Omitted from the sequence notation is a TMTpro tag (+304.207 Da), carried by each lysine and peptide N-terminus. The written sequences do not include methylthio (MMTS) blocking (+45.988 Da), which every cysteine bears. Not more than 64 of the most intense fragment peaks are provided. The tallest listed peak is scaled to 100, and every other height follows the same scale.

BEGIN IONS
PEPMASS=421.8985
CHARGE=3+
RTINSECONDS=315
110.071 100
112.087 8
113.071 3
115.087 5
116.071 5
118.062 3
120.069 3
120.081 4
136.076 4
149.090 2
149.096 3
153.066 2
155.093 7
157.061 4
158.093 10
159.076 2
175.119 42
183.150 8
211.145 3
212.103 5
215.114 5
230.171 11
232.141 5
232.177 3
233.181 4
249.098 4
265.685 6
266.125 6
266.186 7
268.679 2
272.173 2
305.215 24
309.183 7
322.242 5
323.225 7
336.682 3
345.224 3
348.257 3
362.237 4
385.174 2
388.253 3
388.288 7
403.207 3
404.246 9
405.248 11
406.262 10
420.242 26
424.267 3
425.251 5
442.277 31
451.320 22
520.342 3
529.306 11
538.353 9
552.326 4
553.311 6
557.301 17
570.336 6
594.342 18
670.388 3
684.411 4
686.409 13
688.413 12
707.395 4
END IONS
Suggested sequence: DHHQPLGR
Estimated probability: 99%
Modifications: only the fixed ones
Formula: C48[13C]7H87N17[15N]2O15
Calculated monoisotopic mass: 1262.6805 Da
Error: -5.4 ppm
Matched intensity: 56%
Backbone bonds with an ion: 7 of 7
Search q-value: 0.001
Precursor neutral mass: 1262.674 Da
Identified fragments: {"175.119": "y1", "232.141": "y2", "345.224": "y3", "442.277": "y4", "570.336": "y5", "707.395": "y6", "420.242": "b1", "557.301": "b2", "158.093": "y1-NH3", "215.114": "y2-NH3", "424.267": "y4-H2O", "425.251": "y4-NH3", "553.311": "y5-NH3", "529.306": "a2", "183.150": "int(PL-CO)", "211.145": "int(PL)", "266.125": "int(HQ)", "110.071": "imm. H", "112.087": "imm. R-NH3", "305.215": "intact tag"}

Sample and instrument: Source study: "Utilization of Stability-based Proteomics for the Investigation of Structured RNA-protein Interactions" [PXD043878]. Sample from Homo sapiens. Experimental condition: strain: LNCaP; material: nuclear lysate. Proteolysis: trypsin. How were the spectra acquired? On Orbitrap Exploris 480, using HCD.